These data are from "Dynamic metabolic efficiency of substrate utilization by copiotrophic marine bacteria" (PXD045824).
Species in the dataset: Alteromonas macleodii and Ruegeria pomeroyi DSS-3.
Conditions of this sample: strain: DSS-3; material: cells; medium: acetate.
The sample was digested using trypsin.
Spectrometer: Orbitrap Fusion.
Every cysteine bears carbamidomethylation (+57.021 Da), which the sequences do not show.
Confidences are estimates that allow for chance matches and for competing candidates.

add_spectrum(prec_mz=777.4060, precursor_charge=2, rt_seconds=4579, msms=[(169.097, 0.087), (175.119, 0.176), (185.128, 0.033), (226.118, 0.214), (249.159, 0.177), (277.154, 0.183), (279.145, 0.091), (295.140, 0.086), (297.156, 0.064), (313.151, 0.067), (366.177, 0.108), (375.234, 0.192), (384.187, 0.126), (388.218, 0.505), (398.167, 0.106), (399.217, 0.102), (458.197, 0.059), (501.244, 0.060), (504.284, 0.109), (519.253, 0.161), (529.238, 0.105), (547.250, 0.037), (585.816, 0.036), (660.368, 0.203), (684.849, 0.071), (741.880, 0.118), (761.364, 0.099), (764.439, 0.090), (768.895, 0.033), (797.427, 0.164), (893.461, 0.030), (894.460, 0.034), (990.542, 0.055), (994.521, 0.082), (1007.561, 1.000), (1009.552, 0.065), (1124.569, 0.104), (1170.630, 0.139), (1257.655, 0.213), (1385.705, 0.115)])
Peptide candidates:
* APQSYPIHGIDISR (0.99)
PTMs: none | Precursor mass error: -1.5 ppm | Explained intensity: 70% | Backbone bonds with an ion: 9 of 13 | Source protein: Glycosyl hydrolase, family 25 (SPO3258, Q5LNE7) | Residues: 58-71 | Measured neutral mass: 1552.797 Da
Identified fragments: 175.119 is y1 +R; 375.234 is y3 +IS; 660.368 is y6 +GID; 797.427 is y7 +H; 399.217 is y7(2+); 1007.561 is y9 +PI; 504.284 is y9(2+); 1170.630 is y10 +Y; 585.816 is y10(2+); 1257.655 is y11 +S; 1385.705 is y12 +Q; 741.880 is y13(2+) +P; 169.097 is b2 +AP; 297.156 is b3 +Q; 384.187 is b4 +S; 547.250 is b5 +Y; 990.542 is y9-17; 684.849 is y12-17(2+); 279.145 is b3-18; 366.177 is b4-18; 529.238 is b5-18; 519.253 is a5; 768.895 is precursor-17(2+); 226.118 is PQ internal; 295.140 is PQS-18 internal; 313.151 is PQS internal